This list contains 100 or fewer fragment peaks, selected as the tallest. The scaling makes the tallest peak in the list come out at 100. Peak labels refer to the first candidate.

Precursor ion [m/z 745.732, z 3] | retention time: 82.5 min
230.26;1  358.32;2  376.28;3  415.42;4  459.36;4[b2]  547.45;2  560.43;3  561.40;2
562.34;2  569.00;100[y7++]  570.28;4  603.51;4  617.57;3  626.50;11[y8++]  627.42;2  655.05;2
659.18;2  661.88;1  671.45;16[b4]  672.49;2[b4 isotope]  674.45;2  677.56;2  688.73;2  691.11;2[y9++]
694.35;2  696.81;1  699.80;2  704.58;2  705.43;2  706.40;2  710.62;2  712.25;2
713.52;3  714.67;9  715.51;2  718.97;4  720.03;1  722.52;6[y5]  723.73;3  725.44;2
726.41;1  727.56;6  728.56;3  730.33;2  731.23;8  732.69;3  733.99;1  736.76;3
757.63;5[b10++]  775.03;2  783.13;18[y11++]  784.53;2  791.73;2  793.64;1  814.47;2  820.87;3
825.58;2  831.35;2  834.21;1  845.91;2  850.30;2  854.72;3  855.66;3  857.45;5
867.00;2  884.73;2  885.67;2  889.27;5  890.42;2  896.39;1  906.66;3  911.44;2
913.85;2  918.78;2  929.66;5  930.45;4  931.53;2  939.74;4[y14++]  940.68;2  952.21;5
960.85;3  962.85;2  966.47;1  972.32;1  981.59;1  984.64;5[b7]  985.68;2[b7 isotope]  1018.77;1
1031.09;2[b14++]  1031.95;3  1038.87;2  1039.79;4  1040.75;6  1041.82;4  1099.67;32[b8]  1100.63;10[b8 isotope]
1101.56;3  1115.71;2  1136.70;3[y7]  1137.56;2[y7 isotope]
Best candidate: [+229.1629]-QTPDLAEN[+0.9840]GK[+229.1629]PWTYR 0.99
Modifications: a TMT 6/10/11-plex tag on the N-terminus, deamidation on N8 and a TMT 6/10/11-plex tag on K10
Elemental formula: C95[13C]8H157N23[15N]2O30
Calculated mass: 2234.1737 Da
Cleavages seen: 8 of 14
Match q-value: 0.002

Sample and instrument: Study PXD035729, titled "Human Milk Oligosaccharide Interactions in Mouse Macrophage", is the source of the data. The specimen is from Mus musculus. Conditions of this sample: strain: RAW 264.7; material: macrophage cells; extract: streptavidin enrichment of probe-crosslinked proteins. Protein digestion was performed with trypsin. The experiment used CID for fragmentation. Fragment tolerance: 0.5 m/z.